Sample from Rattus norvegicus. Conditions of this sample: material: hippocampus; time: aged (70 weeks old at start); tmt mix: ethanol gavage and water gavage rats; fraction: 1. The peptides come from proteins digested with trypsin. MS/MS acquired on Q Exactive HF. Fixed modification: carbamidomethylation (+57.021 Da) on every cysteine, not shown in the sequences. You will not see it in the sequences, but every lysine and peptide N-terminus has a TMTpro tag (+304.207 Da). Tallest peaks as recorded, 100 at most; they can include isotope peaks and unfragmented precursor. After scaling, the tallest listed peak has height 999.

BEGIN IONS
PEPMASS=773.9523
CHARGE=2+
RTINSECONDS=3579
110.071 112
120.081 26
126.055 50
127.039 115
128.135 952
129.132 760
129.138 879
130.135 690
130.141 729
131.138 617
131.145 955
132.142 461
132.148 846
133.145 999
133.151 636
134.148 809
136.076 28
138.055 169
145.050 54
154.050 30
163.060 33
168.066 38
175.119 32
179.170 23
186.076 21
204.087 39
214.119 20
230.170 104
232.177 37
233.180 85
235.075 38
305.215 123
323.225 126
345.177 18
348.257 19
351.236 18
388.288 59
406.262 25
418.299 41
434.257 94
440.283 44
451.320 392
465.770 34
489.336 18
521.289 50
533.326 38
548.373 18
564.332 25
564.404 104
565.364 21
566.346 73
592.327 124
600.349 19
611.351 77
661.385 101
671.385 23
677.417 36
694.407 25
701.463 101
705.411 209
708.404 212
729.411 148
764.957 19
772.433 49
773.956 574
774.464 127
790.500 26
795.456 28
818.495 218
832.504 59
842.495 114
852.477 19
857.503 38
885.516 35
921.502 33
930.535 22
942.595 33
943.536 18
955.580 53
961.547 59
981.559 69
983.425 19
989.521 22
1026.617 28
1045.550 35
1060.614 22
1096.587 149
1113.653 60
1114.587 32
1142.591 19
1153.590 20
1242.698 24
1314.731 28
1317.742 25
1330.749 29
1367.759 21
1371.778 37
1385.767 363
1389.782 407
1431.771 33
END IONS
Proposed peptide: ESALLYDK
Estimated probability: 99%
Modifications: only the fixed ones
Formula: C58[13C]14H117N11[15N]4O21
Calculated monoisotopic mass: 1545.8900 Da
Mass error: +0.1 ppm
Share of listed intensity explained: 77%
Bond coverage: 7 of 7
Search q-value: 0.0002
Order taken from the database: none
Marked peaks:
m/z 451.320: y1
m/z 566.346: y2
m/z 729.411: y3
m/z 842.495: y4
m/z 955.580: y5
m/z 1026.617: y6
m/z 1113.653: y7
m/z 434.257: b1
m/z 521.289: b2
m/z 592.327: b3
m/z 705.411: b4
m/z 818.495: b5
m/z 981.559: b6
m/z 1096.587: b7
m/z 406.262: a1
m/z 564.332: a3
m/z 677.417: a4
m/z 790.500: a5
m/z 773.956: prec(2+)
m/z 136.076: imm(Y)
m/z 305.215: cleaved tag
m/z 128.135: reporter
m/z 129.132: reporter
m/z 129.138: reporter
m/z 130.135: reporter
m/z 130.141: reporter
m/z 131.138: reporter
m/z 131.145: reporter
m/z 132.142: reporter
m/z 132.148: reporter
m/z 133.145: reporter
m/z 133.151: reporter
m/z 134.148: reporter
m/z 774.464: prec(2+)+i